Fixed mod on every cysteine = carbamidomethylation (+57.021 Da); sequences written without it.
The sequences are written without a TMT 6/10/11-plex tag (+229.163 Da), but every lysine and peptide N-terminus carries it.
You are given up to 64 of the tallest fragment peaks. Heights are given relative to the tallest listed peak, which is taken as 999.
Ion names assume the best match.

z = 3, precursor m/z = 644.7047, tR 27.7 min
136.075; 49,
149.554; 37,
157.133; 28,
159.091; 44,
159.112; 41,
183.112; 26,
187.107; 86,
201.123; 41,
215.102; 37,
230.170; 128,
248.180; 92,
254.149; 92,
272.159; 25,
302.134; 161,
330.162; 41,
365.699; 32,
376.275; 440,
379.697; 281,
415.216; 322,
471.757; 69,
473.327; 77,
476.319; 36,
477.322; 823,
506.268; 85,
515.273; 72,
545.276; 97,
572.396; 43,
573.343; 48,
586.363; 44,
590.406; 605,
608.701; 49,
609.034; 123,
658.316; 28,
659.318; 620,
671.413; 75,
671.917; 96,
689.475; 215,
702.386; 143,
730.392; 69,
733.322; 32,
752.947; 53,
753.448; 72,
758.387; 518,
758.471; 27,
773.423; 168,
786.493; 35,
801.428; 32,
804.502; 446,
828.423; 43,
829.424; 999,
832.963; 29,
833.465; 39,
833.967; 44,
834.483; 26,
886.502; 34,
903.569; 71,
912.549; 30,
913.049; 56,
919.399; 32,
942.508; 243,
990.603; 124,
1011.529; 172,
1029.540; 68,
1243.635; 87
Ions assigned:
- int SV-CO, 159.112
- int IS-H2O, 183.112
- int SV, 187.107
- int IS, 201.123
- int VD, 215.102
- whole tag, 230.170
- int AIS-H2O, 254.149
- int AIS, 272.159
- int SVD, 302.134
- y1, 376.275
- int ISVD, 415.216
- y2, 477.322
- b3, 545.276
- y3-H2O, 572.396
- y3, 590.406
- b4, 659.318
- y4, 689.475
- a5, 730.392
- b5, 758.387
- y5-H2O, 786.493
- a6, 801.428
- y5, 804.502
- b6, 829.424
- y6, 903.569
- b7, 942.508
- y7, 990.603
- b8-H2O, 1011.529
- b8, 1029.540
- b10, 1243.635
Hits:
1. EADNVAISVDVLTK [0.99]
Modifications: only the fixed ones | Error: -3.0 ppm | Explained intensity: 75% | Backbone bonds with an ion: 11 of 13 | Precursor neutral mass: 1931.092 Da | Order not shown by the fragments: E1-D3

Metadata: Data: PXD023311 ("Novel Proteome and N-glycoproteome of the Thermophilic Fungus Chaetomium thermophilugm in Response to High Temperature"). The sample material stems from Thermochaetoides thermophila. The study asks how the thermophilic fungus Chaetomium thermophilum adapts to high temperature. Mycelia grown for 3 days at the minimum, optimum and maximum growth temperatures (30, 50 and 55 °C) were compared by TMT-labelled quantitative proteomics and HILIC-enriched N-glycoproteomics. Conditions of this sample: strain: CGMCC 3.17990; material: mycelium; medium: CCM medium; time: 3 days growth; temperature: 30, 50 and 55 °C mixed in one TMT set; fraction: 14. Protein cleavage by trypsin. Fragmentation: HCD; instrument: Q Exactive Plus.